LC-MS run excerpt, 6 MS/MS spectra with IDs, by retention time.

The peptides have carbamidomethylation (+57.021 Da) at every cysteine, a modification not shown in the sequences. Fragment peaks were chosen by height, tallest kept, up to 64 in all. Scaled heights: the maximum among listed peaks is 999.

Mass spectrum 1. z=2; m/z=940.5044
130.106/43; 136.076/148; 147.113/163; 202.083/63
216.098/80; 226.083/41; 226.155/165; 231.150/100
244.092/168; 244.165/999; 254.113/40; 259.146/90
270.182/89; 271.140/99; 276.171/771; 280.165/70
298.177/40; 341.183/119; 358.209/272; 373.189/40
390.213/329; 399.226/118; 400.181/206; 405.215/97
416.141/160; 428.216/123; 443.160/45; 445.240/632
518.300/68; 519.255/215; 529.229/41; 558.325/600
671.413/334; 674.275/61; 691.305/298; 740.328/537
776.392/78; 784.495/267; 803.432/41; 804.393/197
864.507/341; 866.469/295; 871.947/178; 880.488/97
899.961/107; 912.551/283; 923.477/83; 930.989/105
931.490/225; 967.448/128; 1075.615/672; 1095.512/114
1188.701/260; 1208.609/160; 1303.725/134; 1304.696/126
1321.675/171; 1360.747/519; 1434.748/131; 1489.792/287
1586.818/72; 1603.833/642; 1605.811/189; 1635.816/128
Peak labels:
147.11,y1
244.17,y2
358.21,y3
445.24,y4
558.33,y5
671.41,y6
784.50,y7
912.55,y8
1075.62,y9
1188.70,y10
1303.73,y11
1360.75,y12
1489.79,y13
1603.83,y14
866.47,y15++
276.17,b2
390.21,b3
519.26,b4
691.31,b6
804.39,b7
967.45,b8
1095.51,b9
1321.68,b11
226.16,y2-H2O
341.18,y3-NH3
428.22,y4-NH3
1586.82,y14-NH3
259.15,b2-NH3
373.19,b3-NH3
674.28,b6-NH3
776.39,a7
930.99,parent-H2O++
931.49,parent-NH3++
202.08,internal SN
216.10,internal NE-CO
226.08,internal NE-H2O
244.09,internal NE
405.22,internal IYQ
416.14,internal NEGD
518.30,internal IYQL
136.08,immonium Y
Best match: FKNEGDIYQLIISNPK picked at isotope +1 [99%]
Molecular formula: C86H135N21O26
Share of listed intensity explained: 78%
Cleavages seen: 15 of 15
Protein's organism: Psylliodes chrysocephalus

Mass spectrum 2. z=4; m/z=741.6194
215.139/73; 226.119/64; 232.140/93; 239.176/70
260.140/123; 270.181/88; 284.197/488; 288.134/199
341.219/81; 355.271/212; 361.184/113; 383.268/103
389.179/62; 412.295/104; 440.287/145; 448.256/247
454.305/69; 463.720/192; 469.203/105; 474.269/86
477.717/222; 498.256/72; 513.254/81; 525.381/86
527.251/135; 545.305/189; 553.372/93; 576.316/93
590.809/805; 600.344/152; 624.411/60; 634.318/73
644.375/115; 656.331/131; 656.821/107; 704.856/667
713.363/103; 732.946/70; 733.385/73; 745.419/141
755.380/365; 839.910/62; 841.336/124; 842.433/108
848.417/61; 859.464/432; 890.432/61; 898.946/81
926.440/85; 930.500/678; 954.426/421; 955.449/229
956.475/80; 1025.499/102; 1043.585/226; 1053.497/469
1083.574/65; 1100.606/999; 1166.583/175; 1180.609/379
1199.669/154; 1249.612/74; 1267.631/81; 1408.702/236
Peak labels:
448.26,y4
576.32,y6
1180.61,y11
590.81,y11++
656.33,y12++
1408.70,y13
704.86,y13++
755.38,y14++
848.42,y15++
898.95,y16++
841.34,b8
954.43,b9
477.72,b9++
1053.50,b10
527.25,b10++
1166.58,b11
1267.63,b12
634.32,b12++
890.43,b25+++
839.91,y15-NH3++
469.20,b9-NH3++
1249.61,b12-H2O
1025.50,a10
215.14,internal IT
226.12,internal PQ
260.14,internal TW-CO
288.13,internal TW
389.18,internal TWT
440.29,internal NLVI
Best match: GEGDRPDNLVITWTPMPQIEHGAPGFK picked at isotope +1 [99%]
Molecular formula: C132H200N36O40S
Share of listed intensity explained: 49%
Cleavages seen: 12 of 26
Protein's organism: Psylliodes chrysocephalus

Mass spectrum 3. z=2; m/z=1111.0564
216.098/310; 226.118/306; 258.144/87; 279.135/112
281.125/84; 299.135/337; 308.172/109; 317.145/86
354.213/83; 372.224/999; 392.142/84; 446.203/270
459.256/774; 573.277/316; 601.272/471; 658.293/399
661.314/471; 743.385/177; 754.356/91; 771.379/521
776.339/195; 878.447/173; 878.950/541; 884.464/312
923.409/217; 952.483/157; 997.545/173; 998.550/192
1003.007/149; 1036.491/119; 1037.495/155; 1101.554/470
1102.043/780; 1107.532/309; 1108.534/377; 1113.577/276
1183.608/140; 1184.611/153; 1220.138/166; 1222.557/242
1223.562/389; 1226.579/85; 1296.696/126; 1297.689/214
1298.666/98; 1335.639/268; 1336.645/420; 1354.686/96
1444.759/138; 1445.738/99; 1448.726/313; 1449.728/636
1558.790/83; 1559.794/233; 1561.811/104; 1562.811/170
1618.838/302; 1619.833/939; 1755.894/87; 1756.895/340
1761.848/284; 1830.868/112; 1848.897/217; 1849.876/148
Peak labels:
372.22,y3
459.26,y4
661.31,y6
776.34,y7
923.41,y8
1036.49,y9
1107.53,y10
1222.56,y11
1335.64,y12
1448.73,y13
1561.81,y14
1618.84,y15
1755.89,y16
878.45,y16++
216.10,b2
317.15,b3
601.27,b5
658.29,b6
771.38,b7
884.46,b8
997.55,b9
1183.61,b11
1296.70,b12
1558.79,b14
258.14,y2-NH3
354.21,y3-H2O
299.14,b3-H2O
446.20,b4-H2O
754.36,b7-NH3
1830.87,b17-NH3
573.28,a5
743.39,a7
226.12,internal PQ
308.17,internal HGI
878.95,y16++ isotope
998.55,b9 isotope
1037.50,y9 isotope
1108.53,y10 isotope
1184.61,b11 isotope
1223.56,y11 isotope
1297.69,b12 isotope
1336.65,y12 isotope
1449.73,y13 isotope
1559.79,b14 isotope
1562.81,y14 isotope
1619.83,y15 isotope
1756.90,y16 isotope
Best match: NTTFHGILLDALFDSDSPQK picked at isotope +2 [99%]
Molecular formula: C99H151N25O33
Share of listed intensity explained: 80%
Cleavages seen: 15 of 19
Protein's organism: Psylliodes chrysocephalus

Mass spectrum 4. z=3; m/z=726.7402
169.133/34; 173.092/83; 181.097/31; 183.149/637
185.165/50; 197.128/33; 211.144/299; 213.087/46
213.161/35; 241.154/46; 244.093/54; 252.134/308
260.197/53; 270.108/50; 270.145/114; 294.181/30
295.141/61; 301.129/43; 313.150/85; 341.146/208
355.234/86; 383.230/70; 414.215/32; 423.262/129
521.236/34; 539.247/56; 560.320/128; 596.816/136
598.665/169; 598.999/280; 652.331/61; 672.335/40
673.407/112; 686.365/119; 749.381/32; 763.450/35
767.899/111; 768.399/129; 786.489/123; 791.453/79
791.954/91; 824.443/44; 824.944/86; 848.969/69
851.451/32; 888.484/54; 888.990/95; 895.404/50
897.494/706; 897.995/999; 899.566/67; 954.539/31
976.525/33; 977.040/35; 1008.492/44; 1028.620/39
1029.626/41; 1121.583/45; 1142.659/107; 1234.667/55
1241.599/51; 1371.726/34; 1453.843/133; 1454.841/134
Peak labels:
260.20,y2
423.26,y3
560.32,y4
673.41,y5
786.49,y6
899.57,y7
1028.62,y8
1142.66,y9
1453.84,y12
791.45,y14++
848.97,y15++
897.49,y16++
173.09,b2
270.15,b3
383.23,b4
652.33,b7
888.48,y16-H2O++
888.99,y16-NH3++
252.13,b3-H2O
355.23,a4
244.09,internal N[+0.9840]GA
270.11,internal PN[+0.9840]G
341.15,internal PN[+0.9840]GA
414.22,internal LHY
539.25,internal PN[+0.9840]GAPT
791.95,y14++ isotope
898.00,y16++ isotope
1029.63,y8 isotope
1454.84,y12 isotope
Best match: ATPLPN[+0.9840]GAPTINEILLHYLK picked at isotope +2 [90%]
Molecular formula: C101H162N24O29
Share of listed intensity explained: 58%
Cleavages seen: 15 of 19
Protein's organism: Psylliodes chrysocephalus

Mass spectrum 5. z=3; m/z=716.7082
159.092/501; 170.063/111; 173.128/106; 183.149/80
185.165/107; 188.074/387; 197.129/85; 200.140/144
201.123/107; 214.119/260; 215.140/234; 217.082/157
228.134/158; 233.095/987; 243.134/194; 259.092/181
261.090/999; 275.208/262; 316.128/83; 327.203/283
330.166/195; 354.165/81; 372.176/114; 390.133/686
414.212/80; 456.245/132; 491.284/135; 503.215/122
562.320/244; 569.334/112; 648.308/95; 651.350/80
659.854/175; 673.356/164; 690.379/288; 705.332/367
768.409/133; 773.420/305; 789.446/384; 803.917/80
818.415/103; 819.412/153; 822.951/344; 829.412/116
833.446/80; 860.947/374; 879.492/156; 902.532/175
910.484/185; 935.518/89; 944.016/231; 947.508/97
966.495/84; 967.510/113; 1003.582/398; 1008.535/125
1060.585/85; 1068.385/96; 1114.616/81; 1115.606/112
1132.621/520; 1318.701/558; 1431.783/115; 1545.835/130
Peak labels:
275.21,y2
491.28,y4
562.32,y5
690.38,y6
789.45,y7
902.53,y8
1003.58,y9
1132.62,y10
1318.70,y11
659.85,y11++
1431.78,y12
1545.84,y13
773.42,y13++
822.95,y14++
879.49,y15++
944.02,y16++
1008.54,y17++
261.09,b2
390.13,b3
503.22,b4
829.41,b7
673.36,y6-NH3
1114.62,y10-H2O
233.10,a2
197.13,internal TL-H2O
200.14,internal NL-CO
214.12,internal VN
215.14,internal TL
217.08,internal TD
228.13,internal NL
243.13,internal EI
259.09,internal EE
316.13,internal WE
327.20,internal IVN
354.17,internal EEI-H2O
372.18,internal EEI
414.21,internal NLW
456.25,internal EIVN
159.09,immonium W
Best match: MEEIVNLWETLVQATDKK picked at isotope +1 [99%]
Molecular formula: C95H155N23O31S
Share of listed intensity explained: 75%
Cleavages seen: 15 of 17
Protein's organism: Psylliodes chrysocephalus

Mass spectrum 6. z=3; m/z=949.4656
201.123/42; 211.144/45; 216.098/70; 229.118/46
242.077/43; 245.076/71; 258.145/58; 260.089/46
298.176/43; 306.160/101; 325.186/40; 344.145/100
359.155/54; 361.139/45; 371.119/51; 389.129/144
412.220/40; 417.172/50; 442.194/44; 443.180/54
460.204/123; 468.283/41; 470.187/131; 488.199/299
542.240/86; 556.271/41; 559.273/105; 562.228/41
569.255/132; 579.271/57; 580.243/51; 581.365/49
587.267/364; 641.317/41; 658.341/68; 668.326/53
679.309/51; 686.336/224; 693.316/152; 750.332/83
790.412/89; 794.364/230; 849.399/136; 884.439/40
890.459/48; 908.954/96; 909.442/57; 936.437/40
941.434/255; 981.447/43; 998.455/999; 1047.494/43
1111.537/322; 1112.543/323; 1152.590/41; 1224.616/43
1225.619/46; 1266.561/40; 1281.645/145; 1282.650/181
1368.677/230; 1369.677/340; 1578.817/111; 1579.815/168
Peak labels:
306.16,y2
579.27,y4
693.32,y5
794.36,y6
941.43,y7
998.46,y8
1111.54,y9
556.27,y9++
1224.62,y10
1281.65,y11
1368.68,y12
1578.82,y14
260.09,b3
389.13,b4
488.20,b5
587.27,b6
686.34,b7
849.40,b8
936.44,b9
242.08,b3-H2O
371.12,b4-H2O
470.19,b5-H2O
569.26,b6-H2O
668.33,b7-H2O
460.20,a5
559.27,a6
658.34,a7
201.12,internal IS
211.14,internal PI
216.10,internal SQ
229.12,internal EV
245.08,internal DE
258.15,internal ISG
298.18,internal PIS
325.19,internal NPI
344.15,internal DEV
412.22,internal SNPI
417.17,internal SQSN
468.28,internal PISGL
581.37,internal PISGLL
1112.54,y9 isotope
1225.62,y10 isotope
1282.65,y11 isotope
1369.68,y12 isotope
1579.82,y14 isotope
Best match: GSDEVVVYSQSNPISGLLGFTNCLMR picked at isotope +3 [98%]
Molecular formula: C122H195N33O41S2
Share of listed intensity explained: 86%
Cleavages seen: 18 of 25
Protein's organism: Psylliodes chrysocephalus

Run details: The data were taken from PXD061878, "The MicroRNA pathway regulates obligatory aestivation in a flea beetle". This sample is of Psylliodes chrysocephalus origin. Recorded for this sample: material: whole body, adult females (pool of 4). Proteins were subjected to digestion with trypsin. Spectra were acquired by HCD fragmentation; the instrument was Q Exactive.